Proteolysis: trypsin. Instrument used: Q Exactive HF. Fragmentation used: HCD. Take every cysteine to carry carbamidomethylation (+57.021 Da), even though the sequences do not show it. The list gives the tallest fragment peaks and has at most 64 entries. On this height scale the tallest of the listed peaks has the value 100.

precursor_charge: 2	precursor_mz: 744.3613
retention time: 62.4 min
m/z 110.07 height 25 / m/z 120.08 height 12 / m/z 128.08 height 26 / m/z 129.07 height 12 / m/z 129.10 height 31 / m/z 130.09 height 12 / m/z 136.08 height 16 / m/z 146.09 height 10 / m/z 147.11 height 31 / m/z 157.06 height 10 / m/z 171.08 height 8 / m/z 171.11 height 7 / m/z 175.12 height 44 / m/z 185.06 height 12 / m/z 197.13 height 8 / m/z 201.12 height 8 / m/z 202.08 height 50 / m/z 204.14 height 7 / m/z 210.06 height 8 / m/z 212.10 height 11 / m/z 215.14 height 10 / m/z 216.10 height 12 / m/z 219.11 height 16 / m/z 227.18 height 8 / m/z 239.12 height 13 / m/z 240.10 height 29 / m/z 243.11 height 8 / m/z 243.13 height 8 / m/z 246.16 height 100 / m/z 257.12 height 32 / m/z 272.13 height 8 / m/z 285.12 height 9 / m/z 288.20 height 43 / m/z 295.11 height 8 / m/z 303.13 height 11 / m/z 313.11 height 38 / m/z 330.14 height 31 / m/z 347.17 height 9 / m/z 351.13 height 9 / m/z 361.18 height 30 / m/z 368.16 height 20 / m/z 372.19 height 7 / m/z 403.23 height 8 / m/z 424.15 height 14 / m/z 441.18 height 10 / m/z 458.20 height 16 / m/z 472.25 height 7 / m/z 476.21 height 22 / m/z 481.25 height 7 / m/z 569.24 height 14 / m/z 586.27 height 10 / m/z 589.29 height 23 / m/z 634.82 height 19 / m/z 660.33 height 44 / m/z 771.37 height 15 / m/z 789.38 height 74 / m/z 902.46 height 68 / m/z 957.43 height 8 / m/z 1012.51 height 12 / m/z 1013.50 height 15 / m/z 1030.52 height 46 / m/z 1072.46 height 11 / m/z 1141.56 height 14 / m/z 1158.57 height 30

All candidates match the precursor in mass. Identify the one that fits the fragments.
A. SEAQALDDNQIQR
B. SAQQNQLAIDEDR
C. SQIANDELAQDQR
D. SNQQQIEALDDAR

The answer is SNQQQIEALDDAR, option D.

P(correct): 0.99
Peak annotations:
y1 +R 175.12
y2 +A 246.16
y3 +D 361.18
y4 +D 476.21
y5 +L 589.29
y6 +A 660.33
y7 +E 789.38
y8 +I 902.46
y9 +Q 1030.52
y10 +Q 1158.57
b2 +SN 202.08
b3 +Q 330.14
b4 +Q 458.20
b5 +Q 586.27
b9 1012.51
y7-H2O 771.37
y9-NH3 1013.50
y10-NH3 1141.56
y11-H2O^2 634.82
b2-NH3 185.06
b3-NH3 313.11
b4-NH3 441.18
b5-NH3 569.24
internal IE-CO 215.14
internal NQ 243.11
internal IE 243.13
internal QQ 257.12